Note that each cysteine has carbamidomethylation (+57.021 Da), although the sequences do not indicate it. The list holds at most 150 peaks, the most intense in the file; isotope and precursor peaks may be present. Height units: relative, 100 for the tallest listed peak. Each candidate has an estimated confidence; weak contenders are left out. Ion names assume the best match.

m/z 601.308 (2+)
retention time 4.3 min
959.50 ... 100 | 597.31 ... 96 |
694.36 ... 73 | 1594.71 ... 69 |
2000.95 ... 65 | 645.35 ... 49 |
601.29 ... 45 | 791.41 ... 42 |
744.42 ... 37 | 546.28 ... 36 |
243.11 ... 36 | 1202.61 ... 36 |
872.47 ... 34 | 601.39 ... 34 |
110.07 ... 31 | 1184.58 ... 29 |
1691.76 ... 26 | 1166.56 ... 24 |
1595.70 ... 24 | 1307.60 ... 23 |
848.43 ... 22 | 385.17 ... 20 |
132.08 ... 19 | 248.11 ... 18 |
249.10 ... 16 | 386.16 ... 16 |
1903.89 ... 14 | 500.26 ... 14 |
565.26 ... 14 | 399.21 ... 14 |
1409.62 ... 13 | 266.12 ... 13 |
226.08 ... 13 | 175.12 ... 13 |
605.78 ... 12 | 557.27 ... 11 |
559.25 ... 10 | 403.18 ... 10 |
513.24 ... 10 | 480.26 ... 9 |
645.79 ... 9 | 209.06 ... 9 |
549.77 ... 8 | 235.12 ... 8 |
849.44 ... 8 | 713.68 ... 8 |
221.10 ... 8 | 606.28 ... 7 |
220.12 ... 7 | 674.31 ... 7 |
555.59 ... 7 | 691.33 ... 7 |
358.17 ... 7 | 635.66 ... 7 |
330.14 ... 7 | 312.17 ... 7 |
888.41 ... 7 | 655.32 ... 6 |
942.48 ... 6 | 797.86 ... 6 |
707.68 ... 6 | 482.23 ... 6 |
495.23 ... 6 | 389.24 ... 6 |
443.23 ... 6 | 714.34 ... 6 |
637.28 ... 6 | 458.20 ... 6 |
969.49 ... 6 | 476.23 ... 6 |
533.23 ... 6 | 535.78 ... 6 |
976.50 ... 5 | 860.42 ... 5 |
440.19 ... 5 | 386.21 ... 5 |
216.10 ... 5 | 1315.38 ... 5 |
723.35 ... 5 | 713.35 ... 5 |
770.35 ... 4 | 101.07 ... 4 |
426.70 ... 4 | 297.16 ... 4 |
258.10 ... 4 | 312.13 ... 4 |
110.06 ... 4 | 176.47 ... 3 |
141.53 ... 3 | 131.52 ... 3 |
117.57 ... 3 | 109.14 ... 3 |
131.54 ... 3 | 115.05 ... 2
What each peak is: y1 175.12; y2 312.17; y3 399.21; y4 546.28; y5 645.35; y6 744.42; y7 872.47; y8 959.50; y8^2 480.26; b2 243.11; b3 330.14; b4 458.20; b5 557.27; y8-NH3 942.48; y9-NH3^2 535.78; b2-NH3 226.08; b3-H2O 312.13; b4-H2O 440.19; imm Q 101.07; imm H 110.07
Potential peptides:
#1 NQSQVVFSHR 0.99
Modifications: none
Elemental formula: C51H80N18O16
Theoretical neutral mass: 1200.6000 Da
Explained intensity: 29%
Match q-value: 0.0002
Neutral mass: 1200.601 Da
Residues whose order the peaks leave open: N1-Q2

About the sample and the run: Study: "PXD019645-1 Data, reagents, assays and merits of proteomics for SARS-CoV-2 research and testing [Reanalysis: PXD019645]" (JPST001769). Proteolytic enzyme: trypsin. Note that the instrument was Orbitrap Fusion Lumos.